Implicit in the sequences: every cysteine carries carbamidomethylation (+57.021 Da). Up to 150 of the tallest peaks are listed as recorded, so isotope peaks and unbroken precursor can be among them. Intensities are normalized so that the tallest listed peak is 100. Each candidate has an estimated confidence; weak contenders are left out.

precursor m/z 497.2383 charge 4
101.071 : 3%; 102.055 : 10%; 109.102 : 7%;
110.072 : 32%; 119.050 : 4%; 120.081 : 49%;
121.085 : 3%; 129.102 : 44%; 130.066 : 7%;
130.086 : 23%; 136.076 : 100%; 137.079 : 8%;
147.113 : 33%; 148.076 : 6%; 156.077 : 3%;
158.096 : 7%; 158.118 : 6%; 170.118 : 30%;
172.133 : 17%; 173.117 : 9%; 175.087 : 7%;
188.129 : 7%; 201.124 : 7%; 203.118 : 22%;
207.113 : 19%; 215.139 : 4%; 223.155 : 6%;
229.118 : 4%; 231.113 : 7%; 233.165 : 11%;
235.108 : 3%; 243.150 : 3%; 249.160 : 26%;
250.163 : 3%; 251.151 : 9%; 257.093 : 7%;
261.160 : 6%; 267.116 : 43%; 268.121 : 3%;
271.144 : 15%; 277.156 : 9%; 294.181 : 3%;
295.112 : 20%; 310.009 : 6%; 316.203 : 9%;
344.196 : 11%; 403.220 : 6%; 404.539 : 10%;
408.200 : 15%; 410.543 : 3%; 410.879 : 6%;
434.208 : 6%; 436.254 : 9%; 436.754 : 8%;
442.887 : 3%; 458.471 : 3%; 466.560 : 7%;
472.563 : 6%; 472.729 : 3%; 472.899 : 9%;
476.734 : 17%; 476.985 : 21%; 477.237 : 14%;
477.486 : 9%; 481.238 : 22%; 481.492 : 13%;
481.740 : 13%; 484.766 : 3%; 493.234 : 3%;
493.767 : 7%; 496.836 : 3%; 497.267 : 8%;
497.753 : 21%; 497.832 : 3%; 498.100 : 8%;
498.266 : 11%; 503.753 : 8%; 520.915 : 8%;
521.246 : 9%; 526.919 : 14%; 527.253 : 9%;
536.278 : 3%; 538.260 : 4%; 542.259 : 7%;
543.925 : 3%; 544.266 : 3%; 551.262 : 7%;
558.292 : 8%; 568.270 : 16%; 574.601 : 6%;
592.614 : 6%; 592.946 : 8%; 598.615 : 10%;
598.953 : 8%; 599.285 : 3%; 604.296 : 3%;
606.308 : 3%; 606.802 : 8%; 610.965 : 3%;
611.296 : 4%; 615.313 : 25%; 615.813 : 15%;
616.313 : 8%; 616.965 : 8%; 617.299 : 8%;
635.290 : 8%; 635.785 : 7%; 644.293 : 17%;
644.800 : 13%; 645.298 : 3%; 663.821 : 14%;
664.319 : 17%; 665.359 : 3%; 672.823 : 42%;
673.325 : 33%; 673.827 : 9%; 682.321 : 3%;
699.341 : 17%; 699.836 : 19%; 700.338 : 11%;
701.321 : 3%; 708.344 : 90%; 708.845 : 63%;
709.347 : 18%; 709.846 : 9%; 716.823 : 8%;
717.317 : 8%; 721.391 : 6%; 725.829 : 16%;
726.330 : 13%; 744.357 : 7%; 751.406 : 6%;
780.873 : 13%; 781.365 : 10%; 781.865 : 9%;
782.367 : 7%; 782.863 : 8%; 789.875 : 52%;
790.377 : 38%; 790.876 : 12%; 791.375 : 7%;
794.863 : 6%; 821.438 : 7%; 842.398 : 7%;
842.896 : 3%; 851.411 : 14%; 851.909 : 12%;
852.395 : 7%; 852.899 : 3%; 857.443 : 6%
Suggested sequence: M(ox)FLYADNEDRAGRFHK (firm)
Mods: oxidation on M1 | Elemental formula: C87H128N26O26S | Calculated monoisotopic mass: 1984.9214 Da | Error: +1.4 ppm | Intensity explained: 63% | From protein: Vacuolar protein sorting-associated protein VTA1 homolog (VTA1, Q9NP79) | Protein positions: 97-112 | Protein's organism: Homo sapiens | Neutral mass: 1984.924 Da | Order not fixed by the main ion series: M1-F2, R10-H15
Peak annotations: 102.06: Imm-E, 110.07: Imm-H, 120.08: Imm-F, 121.09: Imm-F iso1, 129.10: y1-18, 130.09: y1-17, 136.08: Imm-Y, 137.08: Imm-Y iso1, 147.11: y1, 207.11: int. YA-28, 231.11: b2-64, 233.17: int. FL-28, 235.11: int. YA, 249.16: int. LY-28, 250.16: int. LY-28 iso1, 261.16: int. FL, 267.12: a2, 268.12: a2 iso1, 277.16: int. LY, 295.11: b2, 344.20: b3-64, 408.20: b3, 410.54: y10^3+, 436.25: y7^2+, 436.75: y7^2+ iso1, 472.56: y12^3+, 472.90: y12^3+ iso1, 481.24: parent-64^4+, 481.49: parent-64^4+ iso1, 481.74: parent-64^4+ iso2, 484.77: y8-18^2+, 493.77: y8^2+, 526.92: y13^3+, 527.25: y13^3+ iso1, 558.29: y9^2+, 606.31: y10-18^2+, 606.80: y10-17^2+, 615.31: y10^2+, 615.81: y10^2+ iso1, 616.31: y10^2+ iso2, 663.82: y11-18^2+, 664.32: y11-17^2+, 672.82: y11^2+, 673.33: y11^2+ iso1, 673.83: y11^2+ iso2, 699.34: y12-18^2+, 699.84: y12-17^2+, 700.34: y12-17^2+ iso1, 708.34: y12^2+, 708.85: y12^2+ iso1, 709.35: y12^2+ iso2, 709.85: y12^2+ iso3, 780.87: y13-18^2+, 781.37: y13-17^2+, 781.87: y13-17^2+ iso1, 782.37: y13-17^2+ iso2, 782.86: y13-17^2+ iso3, 789.88: y13^2+, 790.38: y13^2+ iso1, 790.88: y13^2+ iso2, 791.38: y13^2+ iso3

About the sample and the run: Material from Homo sapiens was analysed. Conditions of this sample: method: Q Exactive, LC-MS/MS. The digest was prepared with trypsin. Fragmentation by HCD.